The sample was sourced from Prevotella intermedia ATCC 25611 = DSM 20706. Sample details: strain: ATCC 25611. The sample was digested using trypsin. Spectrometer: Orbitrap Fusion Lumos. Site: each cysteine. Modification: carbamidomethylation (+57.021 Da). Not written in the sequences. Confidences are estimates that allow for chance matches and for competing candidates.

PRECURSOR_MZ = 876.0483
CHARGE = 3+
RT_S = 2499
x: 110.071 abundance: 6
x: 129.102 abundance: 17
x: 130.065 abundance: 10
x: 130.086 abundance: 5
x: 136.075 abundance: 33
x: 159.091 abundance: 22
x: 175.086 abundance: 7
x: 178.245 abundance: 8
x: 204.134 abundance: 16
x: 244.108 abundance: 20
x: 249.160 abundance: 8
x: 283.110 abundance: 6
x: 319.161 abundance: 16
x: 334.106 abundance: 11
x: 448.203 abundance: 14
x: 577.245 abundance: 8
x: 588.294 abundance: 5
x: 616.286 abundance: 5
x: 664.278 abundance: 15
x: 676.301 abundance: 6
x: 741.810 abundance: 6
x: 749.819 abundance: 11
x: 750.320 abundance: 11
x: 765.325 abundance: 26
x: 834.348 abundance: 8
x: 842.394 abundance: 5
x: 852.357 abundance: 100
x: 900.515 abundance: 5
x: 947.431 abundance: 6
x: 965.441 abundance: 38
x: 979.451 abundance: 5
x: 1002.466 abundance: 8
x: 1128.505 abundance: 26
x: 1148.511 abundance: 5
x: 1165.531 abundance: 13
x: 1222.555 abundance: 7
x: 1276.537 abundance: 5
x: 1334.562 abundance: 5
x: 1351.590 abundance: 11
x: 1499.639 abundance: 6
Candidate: WGLGW(+15.99)KEEYGEM(+15.99)YLSTSEEDGK
Confidence: 0.70
Peak annotations: 204.134 [y2 +GK] | 319.161 [y3 +D] | 448.203 [y4 +E] | 577.245 [y5 +E] | 664.278 [y6 +S] | 765.325 [y7 +T] | 852.357 [y8 +S] | 965.441 [y9 +L] | 1128.505 [y10 +Y] | 244.108 [b2 +WG] | 616.286 [b5 +LGW(+15.99)] | 1002.466 [b8 +KEE] | 1165.531 [b9 +Y] | 1222.555 [b10 +G] | 1351.590 [b11 +E] | 676.301 [b11 2+] | 749.819 [b12 2+ +M(+15.99)] | 129.102 [y1-H2O] | 130.086 [y1-NH3] | 834.348 [y8-H2O] | 947.431 [y9-H2O] | 1148.511 [b9-NH3] | 1334.562 [b11-NH3] | 588.294 [a5] | 334.106 [internal GEM(+15.99)] | 136.075 [immonium Y] | 159.091 [immonium W] | 750.320 [b12 2+ 13C]